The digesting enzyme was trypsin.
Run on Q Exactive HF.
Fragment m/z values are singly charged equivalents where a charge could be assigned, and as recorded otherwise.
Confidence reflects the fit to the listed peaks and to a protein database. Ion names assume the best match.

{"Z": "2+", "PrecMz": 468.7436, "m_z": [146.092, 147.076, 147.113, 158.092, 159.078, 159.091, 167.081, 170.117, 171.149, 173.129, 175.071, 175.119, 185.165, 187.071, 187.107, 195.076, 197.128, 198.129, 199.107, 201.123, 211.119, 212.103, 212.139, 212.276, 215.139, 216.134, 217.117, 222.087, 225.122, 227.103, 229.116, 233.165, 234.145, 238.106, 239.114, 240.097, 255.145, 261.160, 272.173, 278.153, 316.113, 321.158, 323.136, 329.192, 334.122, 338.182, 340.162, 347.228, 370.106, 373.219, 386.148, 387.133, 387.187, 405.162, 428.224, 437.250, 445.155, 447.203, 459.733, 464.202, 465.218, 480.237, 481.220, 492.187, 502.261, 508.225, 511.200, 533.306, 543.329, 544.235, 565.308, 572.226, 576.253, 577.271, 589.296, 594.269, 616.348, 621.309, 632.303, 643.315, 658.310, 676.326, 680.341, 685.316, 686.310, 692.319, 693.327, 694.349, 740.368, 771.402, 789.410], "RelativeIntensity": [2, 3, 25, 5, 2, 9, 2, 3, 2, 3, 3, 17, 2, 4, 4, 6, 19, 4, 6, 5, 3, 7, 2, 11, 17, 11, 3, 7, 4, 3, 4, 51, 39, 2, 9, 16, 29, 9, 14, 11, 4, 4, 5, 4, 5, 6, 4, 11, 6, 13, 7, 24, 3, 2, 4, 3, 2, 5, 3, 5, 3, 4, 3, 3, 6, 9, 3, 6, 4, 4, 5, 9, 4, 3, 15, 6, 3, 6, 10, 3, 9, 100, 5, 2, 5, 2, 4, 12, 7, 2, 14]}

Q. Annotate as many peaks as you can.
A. {"158.092": "y1-NH3", "175.119": "y1", "233.165": "a2", "255.145": "y2-NH3", "261.160": "b2", "272.173": "y2", "373.219": "y3", "405.162": "int SSET", "459.733": "p-H2O^2+", "502.261": "y4", "589.296": "y5", "658.310": "y6-H2O", "676.326": "y6", "771.402": "y7-H2O", "789.410": "y7"}

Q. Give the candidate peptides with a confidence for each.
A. FLSSETPR - high

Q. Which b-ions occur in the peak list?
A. b2.

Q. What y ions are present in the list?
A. y1, y2, y3, y4, y5, y6 and y7.